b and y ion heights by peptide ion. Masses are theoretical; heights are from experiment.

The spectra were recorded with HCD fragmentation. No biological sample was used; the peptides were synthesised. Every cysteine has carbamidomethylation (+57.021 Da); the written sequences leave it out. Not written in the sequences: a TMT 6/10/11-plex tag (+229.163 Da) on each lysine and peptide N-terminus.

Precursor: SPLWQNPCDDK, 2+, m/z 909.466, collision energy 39
* {317.202, 83} [b1]
* {376.276, 100} [y1]
* {414.255, 9} [b2]
* {432.210, 6} [y5(2+)]
* {491.303, 57} [y2]
* {527.339, 58} [b3]
* {606.330, 13} [y3]
* {713.418, 33} [b4]
* {751.369, 4} [y10(2+)]
* {766.360, 12} [y4]
* {841.477, 30} [b5]
* {863.413, 96} [y5]
* {955.520, 21} [b6]
* {977.456, 31} [y6]
* {1105.515, 9} [y7]
* {1291.594, 6} [y8]
* {1327.630, 3} [b9]
* {1501.731, 3} [y10]

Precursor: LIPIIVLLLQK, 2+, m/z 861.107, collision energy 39
* {343.254, 100} [b1]
* {376.276, 38} [y1]
* {456.338, 59} [b2]
* {504.334, 17} [y2]
* {553.391, 4} [b3]
* {617.418, 17} [y3]
* {666.475, 10} [b4]
* {730.502, 12} [y4]
* {779.559, 11} [b5]
* {843.586, 12} [y5]
* {878.628, 8} [b6]
* {942.655, 9} [y6]
* {991.712, 7} [b7]
* {1055.739, 6} [y7]
* {1104.796, 4} [b8]
* {1168.823, 2} [y8]
* {1217.880, 2} [b9]
* {1265.876, 24} [y9]
* {1378.960, 2} [y10]

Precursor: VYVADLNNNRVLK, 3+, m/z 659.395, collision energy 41
* {329.239, 63} [b1]
* {376.276, 100} [y1]
* {429.790, 5} [y5(2+)]
* {486.811, 5} [y6(2+)]
* {489.360, 58} [y2]
* {492.302, 48} [b2]
* {588.428, 29} [y3]
* {591.370, 37} [b3]
* {600.375, 79} [y8(2+)]
* {657.888, 4} [y9(2+)]
* {662.407, 17} [b4]
* {693.407, 13} [y10(2+)]
* {694.878, 8} [b10(2+)]
* {742.941, 11} [y11(2+)]
* {744.412, 7} [b11(2+)]
* {777.434, 67} [b5]
* {824.473, 27} [y12(2+)]
* {890.518, 10} [b6]
* {972.615, 3} [y6]
* {1004.561, 5} [b7]
* {1086.658, 4} [y7]
* {1314.769, 4} [y9]
* {1385.806, 3} [y10]

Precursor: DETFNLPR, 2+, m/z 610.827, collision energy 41
* {175.119, 42} [y1]
* {272.172, 56} [y2]
* {345.197, 43} [b1]
* {385.256, 13} [y3]
* {474.240, 41} [b2]
* {499.299, 10} [y4]
* {575.287, 85} [b3]
* {646.367, 10} [y5]
* {722.356, 68} [b4]
* {747.415, 21} [y6]
* {836.399, 100} [b5]
* {876.457, 39} [y7]
* {949.483, 9} [b6]

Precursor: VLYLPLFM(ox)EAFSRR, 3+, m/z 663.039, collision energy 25
* {175.119, 64} [y1]
* {209.630, 4} [y3(2+)]
* {318.682, 64} [y5(2+)]
* {329.239, 38} [b1]
* {383.204, 5} [y6(2+)]
* {442.323, 18} [b2]
* {456.721, 8} [y7(2+)]
* {530.256, 9} [y8(2+)]
* {565.320, 8} [y4]
* {605.386, 37} [b3]
* {635.324, 14} [y10(2+)]
* {636.358, 37} [y5]
* {718.470, 100} [b4]
* {773.398, 14} [y12(2+)]
* {829.940, 54} [y13(2+)]
* {907.000, 65} [b13(2+)]
* {912.436, 7} [y7]
* {928.607, 46} [b6]
* {1351.753, 9} [b9]